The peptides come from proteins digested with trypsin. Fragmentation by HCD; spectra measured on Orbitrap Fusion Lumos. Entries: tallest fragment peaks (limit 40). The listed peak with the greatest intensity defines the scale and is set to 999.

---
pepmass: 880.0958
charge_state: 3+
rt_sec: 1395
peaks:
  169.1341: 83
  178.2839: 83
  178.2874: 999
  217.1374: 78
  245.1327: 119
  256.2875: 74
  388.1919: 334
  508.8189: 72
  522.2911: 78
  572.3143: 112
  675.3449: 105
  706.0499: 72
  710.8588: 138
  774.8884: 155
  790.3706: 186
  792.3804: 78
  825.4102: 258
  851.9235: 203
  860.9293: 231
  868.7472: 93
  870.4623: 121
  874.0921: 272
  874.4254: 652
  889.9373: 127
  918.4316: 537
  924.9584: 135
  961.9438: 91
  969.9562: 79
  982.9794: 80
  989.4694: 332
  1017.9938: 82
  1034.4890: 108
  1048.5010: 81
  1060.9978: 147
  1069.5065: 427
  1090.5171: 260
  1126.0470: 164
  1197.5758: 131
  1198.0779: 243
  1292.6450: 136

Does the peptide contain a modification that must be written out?
Yes, this peptide carries methylation on E3.

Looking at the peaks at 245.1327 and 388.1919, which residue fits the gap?
The match is glutamate (E) with methylation: gap 143.0592, residue mass 143.0582.

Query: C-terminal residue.
That is lysine (K).

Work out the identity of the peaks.
675.3449 y7; 790.3706 y8 +D; 918.4316 y10 +GA; 989.4694 y11 +A; 1090.5171 y12 +T; 969.9562 y19^2; 1069.5065 y21^2 +AQ; 1126.0470 y22^2 +I; 1197.5758 y23^2 +E[+14.0157]; 245.1327 b2 +LM; 388.1919 b3 +E[+14.0157]; 572.3143 b5 +IA; 1292.6450 b11; 710.8588 b12^2 +Q; 774.8884 b13^2 +Q; 825.4102 b14^2 +T; 860.9293 b15^2 +A; 924.9584 b17^2 +GA; 1017.9938 b19^2 +DA; 1060.9978 y21-NH3^2; 851.9235 b15-H2O^2; 217.1374 a2; 874.0921 prec-H2O^3; 874.4254 prec-NH3^3; 1198.0779 y23^2 M+1

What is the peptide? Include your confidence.
LME[+14.0157]IAQQQHAQQQTAGADASANNAK
P(correct): 90%
Runners-up: none

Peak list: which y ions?
y7, y8, y10, y11, y12, y19, y21, y22 and y23.

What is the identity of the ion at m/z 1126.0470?
Peak at m/z 1126.0470, assigned y22^2: the last 22 residues (IAQQQHAQQQTAGADASANNAK), charge 2+.

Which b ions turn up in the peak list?
b2, b3, b5, b11, b12, b13, b14, b15, b17 and b19.